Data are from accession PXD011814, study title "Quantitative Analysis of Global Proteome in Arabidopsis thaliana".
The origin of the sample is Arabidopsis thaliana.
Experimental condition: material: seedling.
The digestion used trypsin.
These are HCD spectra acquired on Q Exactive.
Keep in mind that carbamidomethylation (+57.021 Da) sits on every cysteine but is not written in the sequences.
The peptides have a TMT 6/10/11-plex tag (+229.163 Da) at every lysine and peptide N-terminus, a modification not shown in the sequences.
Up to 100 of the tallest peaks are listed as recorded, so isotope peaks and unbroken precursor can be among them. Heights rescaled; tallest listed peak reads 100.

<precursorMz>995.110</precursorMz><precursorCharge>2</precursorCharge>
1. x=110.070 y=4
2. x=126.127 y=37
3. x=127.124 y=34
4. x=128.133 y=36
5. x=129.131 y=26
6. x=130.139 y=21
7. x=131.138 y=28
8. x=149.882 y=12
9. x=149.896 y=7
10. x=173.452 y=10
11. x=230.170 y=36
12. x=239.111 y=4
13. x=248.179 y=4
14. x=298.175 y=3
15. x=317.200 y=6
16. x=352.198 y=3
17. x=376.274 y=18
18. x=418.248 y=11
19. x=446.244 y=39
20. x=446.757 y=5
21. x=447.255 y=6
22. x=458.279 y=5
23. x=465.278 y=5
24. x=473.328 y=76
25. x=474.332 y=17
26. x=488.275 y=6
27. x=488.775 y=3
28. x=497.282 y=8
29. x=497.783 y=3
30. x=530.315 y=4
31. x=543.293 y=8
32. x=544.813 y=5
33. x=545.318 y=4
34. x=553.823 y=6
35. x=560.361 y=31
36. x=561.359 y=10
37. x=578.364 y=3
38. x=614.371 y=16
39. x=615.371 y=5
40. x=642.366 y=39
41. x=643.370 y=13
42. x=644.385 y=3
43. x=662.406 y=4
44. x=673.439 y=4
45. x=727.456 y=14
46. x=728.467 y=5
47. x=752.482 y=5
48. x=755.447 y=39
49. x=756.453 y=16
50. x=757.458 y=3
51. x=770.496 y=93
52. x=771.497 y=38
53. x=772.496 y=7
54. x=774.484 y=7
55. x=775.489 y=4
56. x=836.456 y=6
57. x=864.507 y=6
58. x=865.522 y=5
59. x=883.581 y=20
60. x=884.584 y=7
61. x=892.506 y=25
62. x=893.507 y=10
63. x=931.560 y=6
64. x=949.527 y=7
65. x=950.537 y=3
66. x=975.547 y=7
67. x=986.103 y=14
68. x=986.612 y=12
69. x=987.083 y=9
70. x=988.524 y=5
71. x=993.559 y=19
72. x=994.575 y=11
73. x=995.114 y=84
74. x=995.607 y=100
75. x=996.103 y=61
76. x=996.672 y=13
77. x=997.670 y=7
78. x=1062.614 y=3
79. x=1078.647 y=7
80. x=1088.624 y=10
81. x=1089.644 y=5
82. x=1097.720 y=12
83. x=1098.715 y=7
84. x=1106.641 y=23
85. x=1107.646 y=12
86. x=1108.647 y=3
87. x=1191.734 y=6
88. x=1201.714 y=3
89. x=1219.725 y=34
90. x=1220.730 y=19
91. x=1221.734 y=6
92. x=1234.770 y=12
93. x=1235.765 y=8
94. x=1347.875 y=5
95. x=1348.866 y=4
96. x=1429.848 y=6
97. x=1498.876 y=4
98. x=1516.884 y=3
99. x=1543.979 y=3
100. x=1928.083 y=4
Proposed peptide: SEPVIHTLLPLSPK
Certainty: 99%
Mods: only the fixed ones
Formula: C87[13C]8H159N19[15N]2O24
Calculated mass: 1988.2076 Da
Share of listed intensity explained: 87%
Bonds covered: 13 of 13
Order not shown by the fragments: none
Interpreted peaks:
precursor(2+)+i 995.607
y_5 770.496
precursor(2+) 995.114
y_2 473.328
precursor(2+)+2i 996.103
b_5 755.447
b_2 446.244
b_4 642.366
y_5+i 771.497
reporter ion 126.127
reporter ion 128.133
tag ion 230.170
reporter ion 127.124
b_9 1219.725
y_3 560.361
reporter ion 131.138
reporter ion 129.131
b_6 892.506
b_8 1106.641
reporter ion 130.139
y_6 883.581
b_9+i 1220.730
y_1 376.274
y_2+i 474.332
b_5+i 756.453
a_4 614.371
precursor-H2O(2+) 986.103
a_5 727.456
b_4+i 643.370
precursor-H2O(2+)+i 986.612
y_9 1234.770
y_8 1097.720
b_8+i 1107.646
a_2 418.248
b_8-H2O 1088.624
y_3+i 561.359
b_6+i 893.507
b_3 543.293
b_7(2+) 497.282
y_9+i 1235.765
y_5+2i 772.496
y_6+i 884.584
y_8+i 1098.715
b_7-H2O 975.547
a_8 1078.647
a_6 864.507
b_9+2i 1221.734
b_8(2+) 553.823
b_1 317.200
a_9 1191.734
b_11 1429.848
b_7-H2O(2+) 488.275
b_8-H2O(2+) 544.813
y_5-H2O 752.482
a_4+i 615.371
int IHTL 465.278
b_8-H2O(2+)+i 545.318
y_4 673.439
imm(H) 110.070
b_12-H2O 1498.876
y_12 1543.979
int IHT 352.198
b_8+2i 1108.647
int PLS 298.175
b_9-H2O 1201.714
b_7(2+)+i 497.783
b_12 1516.884
b_5+2i 757.458
b_7-H2O(2+)+i 488.775